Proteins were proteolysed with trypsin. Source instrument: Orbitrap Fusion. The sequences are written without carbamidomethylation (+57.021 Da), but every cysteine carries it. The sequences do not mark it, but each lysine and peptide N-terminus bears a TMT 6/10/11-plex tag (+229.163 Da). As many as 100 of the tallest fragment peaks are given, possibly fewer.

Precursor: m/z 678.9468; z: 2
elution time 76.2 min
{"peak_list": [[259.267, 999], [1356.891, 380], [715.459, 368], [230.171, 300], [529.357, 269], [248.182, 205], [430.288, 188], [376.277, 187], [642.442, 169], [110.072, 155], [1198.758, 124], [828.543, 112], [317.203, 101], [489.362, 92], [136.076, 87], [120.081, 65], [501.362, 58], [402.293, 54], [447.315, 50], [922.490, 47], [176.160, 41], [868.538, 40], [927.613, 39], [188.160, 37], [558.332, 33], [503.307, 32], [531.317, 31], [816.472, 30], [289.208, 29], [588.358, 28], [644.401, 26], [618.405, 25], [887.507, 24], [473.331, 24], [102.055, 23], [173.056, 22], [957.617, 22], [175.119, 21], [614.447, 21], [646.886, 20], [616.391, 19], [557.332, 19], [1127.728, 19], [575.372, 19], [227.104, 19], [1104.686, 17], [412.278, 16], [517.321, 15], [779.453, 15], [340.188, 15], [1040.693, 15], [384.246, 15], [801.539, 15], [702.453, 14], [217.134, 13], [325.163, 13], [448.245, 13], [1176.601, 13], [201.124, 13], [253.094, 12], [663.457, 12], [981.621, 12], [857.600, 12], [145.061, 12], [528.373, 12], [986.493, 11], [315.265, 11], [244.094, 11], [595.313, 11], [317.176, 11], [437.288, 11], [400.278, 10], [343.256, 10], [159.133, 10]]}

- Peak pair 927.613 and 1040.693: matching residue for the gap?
  A residue mass of 113.084, that of leucine or isoleucine (L/I), matches the observed gap of 113.080.

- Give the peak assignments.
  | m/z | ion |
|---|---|
| 102.06 | E immonium |
| 230.17 | intact tag |
| 289.21 | a1 |
| 317.20 | b1 |
| 340.19 | internal LPE |
| 376.28 | y1 |
| 402.29 | a2 |
| 412.28 | b2-H2O |
| 430.29 | b2 |
| 489.36 | y2 |
| 501.36 | a3 |
| 529.36 | b3 |
| 614.45 | a4 |
| 618.41 | y3 |
| 642.44 | b4 |
| 715.46 | y4 |
| 828.54 | y5 |
| 868.54 | b6 |
| 927.61 | y6 |
| 981.62 | b7 |
| 1040.69 | y7 |
| 1356.89 | precursor |

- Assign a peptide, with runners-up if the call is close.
  SLVLPELK
P(correct): 0.99

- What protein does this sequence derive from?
  Glyceraldehyde-3-phosphate dehydrogenase 1 (gapA, P09124), residues 217 to 224.

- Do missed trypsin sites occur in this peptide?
  None present.